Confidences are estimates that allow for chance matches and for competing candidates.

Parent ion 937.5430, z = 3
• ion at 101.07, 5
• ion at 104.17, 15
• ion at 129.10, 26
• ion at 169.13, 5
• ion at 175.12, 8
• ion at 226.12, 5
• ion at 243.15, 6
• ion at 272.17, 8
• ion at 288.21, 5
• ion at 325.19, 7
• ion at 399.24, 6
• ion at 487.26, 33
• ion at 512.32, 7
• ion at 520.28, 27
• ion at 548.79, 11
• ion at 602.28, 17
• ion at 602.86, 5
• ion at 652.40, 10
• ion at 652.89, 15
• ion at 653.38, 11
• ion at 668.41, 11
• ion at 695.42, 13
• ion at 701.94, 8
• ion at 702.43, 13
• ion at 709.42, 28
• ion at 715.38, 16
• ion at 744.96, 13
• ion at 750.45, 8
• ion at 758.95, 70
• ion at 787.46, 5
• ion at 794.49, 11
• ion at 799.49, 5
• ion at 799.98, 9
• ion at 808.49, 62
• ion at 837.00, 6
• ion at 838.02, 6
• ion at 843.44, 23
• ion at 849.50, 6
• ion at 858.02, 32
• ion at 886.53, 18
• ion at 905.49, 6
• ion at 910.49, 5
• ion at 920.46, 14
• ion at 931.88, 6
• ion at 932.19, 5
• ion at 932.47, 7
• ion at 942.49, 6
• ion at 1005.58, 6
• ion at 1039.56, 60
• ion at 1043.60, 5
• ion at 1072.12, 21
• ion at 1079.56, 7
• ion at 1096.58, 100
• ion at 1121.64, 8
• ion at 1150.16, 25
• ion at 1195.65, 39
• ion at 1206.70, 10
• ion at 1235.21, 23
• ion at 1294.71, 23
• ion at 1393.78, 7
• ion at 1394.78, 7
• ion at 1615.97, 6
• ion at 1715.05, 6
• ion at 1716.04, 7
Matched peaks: -
Hits: no reliable match
Neutral mass: 2809.607 Da

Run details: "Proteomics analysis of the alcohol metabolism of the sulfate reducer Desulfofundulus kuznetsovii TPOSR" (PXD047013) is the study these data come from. The sample is from Desulfofundulus sp. TPOSR. Digested with trypsin. Instrument = Orbitrap Exploris 480; fragmentation = HCD.